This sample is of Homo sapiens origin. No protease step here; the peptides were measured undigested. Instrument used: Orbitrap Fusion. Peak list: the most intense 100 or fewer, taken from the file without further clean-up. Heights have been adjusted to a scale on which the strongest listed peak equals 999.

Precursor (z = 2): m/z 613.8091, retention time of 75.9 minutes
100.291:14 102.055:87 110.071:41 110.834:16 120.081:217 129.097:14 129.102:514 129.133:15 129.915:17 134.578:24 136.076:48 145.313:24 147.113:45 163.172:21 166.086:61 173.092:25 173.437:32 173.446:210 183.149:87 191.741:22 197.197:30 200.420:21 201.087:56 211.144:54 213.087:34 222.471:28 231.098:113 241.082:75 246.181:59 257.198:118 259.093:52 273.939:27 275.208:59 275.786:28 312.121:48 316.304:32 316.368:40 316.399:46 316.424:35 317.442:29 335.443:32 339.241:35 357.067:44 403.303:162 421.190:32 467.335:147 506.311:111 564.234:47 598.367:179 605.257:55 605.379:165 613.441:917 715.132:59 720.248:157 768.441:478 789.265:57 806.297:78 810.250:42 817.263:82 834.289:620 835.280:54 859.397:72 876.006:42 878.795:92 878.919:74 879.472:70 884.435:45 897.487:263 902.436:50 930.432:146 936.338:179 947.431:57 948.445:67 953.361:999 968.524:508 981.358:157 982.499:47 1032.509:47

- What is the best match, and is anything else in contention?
  EEAEYVRALF
How sure: 0.99

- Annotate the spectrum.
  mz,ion
102.055,a1
120.081,imm(F)
136.076,imm(Y)
166.086,y1
231.098,a2
241.082,b2-H2O
259.093,b2
312.121,b3-H2O
506.311,y4
605.379,y5
768.441,y6
859.397,b7-H2O
879.472,y7-H2O
897.487,y7
930.432,b8-H2O
948.445,b8
968.524,y8

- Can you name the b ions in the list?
  b2 and b8.

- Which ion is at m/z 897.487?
  Identity of m/z 897.487: y7 - the last 7 residues (EYVRALF), charge 1+.

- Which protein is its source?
  Adapter molecule crk (CRK, P46108), residues 132 to 141.

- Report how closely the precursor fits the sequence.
  The calculated m/z equals 613.8062; accordingly, the error equals +4.7 ppm.